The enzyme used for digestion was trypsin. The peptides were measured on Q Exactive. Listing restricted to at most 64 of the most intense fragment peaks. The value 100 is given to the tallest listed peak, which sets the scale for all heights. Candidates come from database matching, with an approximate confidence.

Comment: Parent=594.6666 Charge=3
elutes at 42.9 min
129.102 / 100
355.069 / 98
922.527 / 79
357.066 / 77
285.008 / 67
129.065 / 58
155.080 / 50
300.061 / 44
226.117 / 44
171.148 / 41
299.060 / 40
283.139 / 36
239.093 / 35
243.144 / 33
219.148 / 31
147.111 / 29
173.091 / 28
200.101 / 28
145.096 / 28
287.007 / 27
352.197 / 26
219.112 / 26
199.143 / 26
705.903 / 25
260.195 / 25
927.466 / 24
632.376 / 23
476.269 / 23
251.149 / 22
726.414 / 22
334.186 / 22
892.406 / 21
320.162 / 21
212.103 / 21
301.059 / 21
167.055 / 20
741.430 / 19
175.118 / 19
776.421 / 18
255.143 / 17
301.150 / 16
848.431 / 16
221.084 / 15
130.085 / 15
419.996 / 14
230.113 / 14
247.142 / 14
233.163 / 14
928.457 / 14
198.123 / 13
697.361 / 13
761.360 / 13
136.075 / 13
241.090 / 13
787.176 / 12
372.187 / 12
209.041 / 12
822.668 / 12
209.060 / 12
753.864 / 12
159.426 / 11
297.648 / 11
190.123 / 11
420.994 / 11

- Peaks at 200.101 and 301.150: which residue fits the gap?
  Measured gap 101.049 versus residue mass 101.048: a match to threonine (T).

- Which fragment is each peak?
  [(129.065, "b2"), (129.102, "y1-H2O"), (130.085, "y1-NH3"), (147.111, "y1"), (200.101, "b3"), (212.103, "internal GAT-H2O"), (230.113, "internal GAT"), (260.195, "y2"), (283.139, "b4-H2O"), (301.150, "b4"), (334.186, "internal PVH"), (372.187, "b5"), (476.269, "y4"), (632.376, "y11++"), (705.903, "y12++"), (726.414, "y6"), (741.430, "y13++"), (922.527, "y8")]

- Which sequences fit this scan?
  AGATAFVNKPVHLSELK, 99%

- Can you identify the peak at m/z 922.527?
  The peak at m/z 922.527 is assigned to y8, which represents the last 8 residues (PVHLSELK), charge 1+.

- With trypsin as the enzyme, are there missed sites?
  No missed cleavages.

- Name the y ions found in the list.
  y1, y2, y4, y6, y8, y11, y12 and y13.